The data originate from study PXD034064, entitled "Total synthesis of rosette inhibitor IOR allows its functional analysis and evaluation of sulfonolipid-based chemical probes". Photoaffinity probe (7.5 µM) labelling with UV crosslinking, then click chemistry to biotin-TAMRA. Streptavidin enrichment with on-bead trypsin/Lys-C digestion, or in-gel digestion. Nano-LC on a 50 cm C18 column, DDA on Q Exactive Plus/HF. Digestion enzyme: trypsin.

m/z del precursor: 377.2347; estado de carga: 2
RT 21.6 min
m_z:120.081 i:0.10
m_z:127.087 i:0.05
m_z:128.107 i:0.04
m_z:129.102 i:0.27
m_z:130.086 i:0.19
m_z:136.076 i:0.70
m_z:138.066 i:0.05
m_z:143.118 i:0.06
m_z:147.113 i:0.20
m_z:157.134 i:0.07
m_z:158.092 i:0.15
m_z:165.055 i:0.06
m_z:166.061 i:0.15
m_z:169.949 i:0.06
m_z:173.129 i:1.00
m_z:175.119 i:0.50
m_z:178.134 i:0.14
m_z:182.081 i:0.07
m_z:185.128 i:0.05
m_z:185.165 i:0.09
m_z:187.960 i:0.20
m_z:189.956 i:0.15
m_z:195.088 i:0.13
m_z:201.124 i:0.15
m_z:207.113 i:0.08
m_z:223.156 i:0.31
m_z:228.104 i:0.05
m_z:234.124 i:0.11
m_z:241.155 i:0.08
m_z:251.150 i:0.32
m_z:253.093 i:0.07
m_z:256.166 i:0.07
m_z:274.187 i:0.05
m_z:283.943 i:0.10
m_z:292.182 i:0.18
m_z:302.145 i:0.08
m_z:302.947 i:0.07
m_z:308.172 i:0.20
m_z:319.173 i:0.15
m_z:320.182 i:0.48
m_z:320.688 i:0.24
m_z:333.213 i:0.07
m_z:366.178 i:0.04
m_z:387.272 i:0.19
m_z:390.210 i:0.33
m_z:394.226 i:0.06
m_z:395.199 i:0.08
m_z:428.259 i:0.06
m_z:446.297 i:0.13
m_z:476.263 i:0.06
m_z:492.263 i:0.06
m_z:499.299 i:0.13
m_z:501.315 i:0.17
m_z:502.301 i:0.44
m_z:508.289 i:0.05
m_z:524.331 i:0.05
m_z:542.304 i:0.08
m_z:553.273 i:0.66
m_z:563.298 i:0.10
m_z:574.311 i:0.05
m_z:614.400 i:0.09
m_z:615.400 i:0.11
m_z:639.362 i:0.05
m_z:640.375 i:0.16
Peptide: LGHLSVK (probable, 90%)
PTMs: none
Formula: C34H60N10O9
Error: +0.5 ppm
Matched intensity: 14%
Neutral mass: 752.455 Da
Order not shown by the fragments: none
Peak annotations: {"y1": 147.11, "y3": 333.21, "y4": 446.30, "y5^2": 292.18, "y6": 640.38, "b3": 308.17, "b5": 508.29, "y1-18": 129.10, "y1-17": 130.09, "a2": 143.12}